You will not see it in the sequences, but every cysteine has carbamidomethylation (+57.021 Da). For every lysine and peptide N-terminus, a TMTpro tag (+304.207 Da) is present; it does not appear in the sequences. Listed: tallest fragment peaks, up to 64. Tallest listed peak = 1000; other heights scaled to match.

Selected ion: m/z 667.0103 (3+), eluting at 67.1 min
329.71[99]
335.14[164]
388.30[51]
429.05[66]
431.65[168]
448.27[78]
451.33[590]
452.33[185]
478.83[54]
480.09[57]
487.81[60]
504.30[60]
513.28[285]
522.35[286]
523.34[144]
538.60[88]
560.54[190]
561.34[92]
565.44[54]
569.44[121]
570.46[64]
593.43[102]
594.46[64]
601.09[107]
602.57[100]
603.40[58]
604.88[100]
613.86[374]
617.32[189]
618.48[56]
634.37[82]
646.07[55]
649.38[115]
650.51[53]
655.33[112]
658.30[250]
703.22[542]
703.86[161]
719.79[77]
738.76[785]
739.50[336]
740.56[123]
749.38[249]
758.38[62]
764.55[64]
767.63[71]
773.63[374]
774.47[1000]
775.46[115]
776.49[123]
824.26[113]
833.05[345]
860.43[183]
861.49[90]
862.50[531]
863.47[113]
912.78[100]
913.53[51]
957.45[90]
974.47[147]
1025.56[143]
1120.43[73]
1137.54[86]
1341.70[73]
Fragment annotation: y2 335.14, y3 448.27, y4 561.34, y5 658.30, y5^2+ 329.71, y7 860.43, y8 974.47, y8^2+ 487.81, y9 1137.54, y9^2+ 569.44, b3 634.37, b4 749.38, b5 862.50, b6 1025.56, b6^2+ 513.28, b8^2+ 613.86, b9 1341.70, b10^2+ 719.79, b11^2+ 776.49, b12^2+ 833.05, y8-NH3 957.45, y8-H2O^2+ 478.83, y9-NH3 1120.43, b8-H2O^2+ 604.88, b11-H2O^2+ 767.63, y7 isotope 861.49, b5 isotope 863.47
First choice: TEVDIYNSDPLICR (almost certain, 99%)
Modifications: only the fixed ones | Formula: C80[13C]7H140N20[15N]2O29S | Share of listed intensity explained: 38% | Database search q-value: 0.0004 | Protein: Monoglyceride lipase (MGLL, Q99685) | Position in protein: 189-202 | Taxon: Homo sapiens | Measured neutral mass: 1998.009 Da | Order taken from the database: T1-V3, C13-R14

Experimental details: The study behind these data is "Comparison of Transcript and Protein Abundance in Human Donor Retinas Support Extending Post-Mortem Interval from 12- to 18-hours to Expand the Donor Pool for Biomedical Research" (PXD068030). Source organism: Homo sapiens. Experimental condition: material: retina (macular punch inferior to fovea); mixed in multiplex: post-mortem interval 12 h and 18 h, 7 donors; fraction: high pH fraction 20% acetonitrile. enzyme=trypsin. The spectra come from Orbitrap Eclipse, and fragmentation was by CID. Fragment m/z values are accurate only to about 0.5.